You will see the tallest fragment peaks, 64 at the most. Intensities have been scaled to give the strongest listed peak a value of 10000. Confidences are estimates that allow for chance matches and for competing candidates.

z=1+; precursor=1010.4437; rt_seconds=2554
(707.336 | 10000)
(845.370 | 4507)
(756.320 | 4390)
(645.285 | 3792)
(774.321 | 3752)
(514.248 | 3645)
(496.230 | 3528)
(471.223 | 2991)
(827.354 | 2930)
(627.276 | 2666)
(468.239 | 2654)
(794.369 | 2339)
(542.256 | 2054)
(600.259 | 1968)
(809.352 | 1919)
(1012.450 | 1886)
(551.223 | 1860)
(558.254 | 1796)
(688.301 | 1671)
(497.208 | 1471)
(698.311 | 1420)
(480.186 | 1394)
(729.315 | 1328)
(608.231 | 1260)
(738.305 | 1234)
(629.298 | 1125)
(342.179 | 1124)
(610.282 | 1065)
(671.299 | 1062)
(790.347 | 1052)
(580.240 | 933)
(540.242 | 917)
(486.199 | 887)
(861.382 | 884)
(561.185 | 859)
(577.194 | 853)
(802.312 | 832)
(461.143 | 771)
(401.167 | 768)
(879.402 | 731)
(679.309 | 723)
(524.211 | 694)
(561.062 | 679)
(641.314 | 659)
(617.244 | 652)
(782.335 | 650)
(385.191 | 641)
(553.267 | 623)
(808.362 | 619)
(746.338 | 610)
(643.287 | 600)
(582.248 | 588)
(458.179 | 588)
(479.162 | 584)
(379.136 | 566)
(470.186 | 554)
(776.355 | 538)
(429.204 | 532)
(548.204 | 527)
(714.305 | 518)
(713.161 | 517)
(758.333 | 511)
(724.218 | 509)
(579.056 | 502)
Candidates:
- ESSPIMEAF [very strong, 99%]
Modified residues: none
Formula: C44H67N9O16S
Share of listed intensity explained: 54%
What each peak is:
342.18 int(PIM)
401.17 b4
471.22 int(PIME)
496.23 b5-18
497.21 y4
514.25 b5
542.26 int(PIMEA)
610.28 y5
627.28 b6-18
645.29 b6
707.34 y6
746.34 a7
756.32 b7-18
774.32 b7
776.36 y7-18
794.37 y7
827.35 b8-18
845.37 b8

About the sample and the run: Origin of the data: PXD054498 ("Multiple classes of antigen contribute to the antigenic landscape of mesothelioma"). The sample originates from Homo sapiens. Conditions of this sample: material: pleural effusion cells; clinical group: epithelioid malignant pleural mesothelioma; extract: HLA class I peptides (W6/32 immunoprecipitation). Undigested sample; no protease applied. For these measurements the instrument was Bruker Daltonics timsTOF series.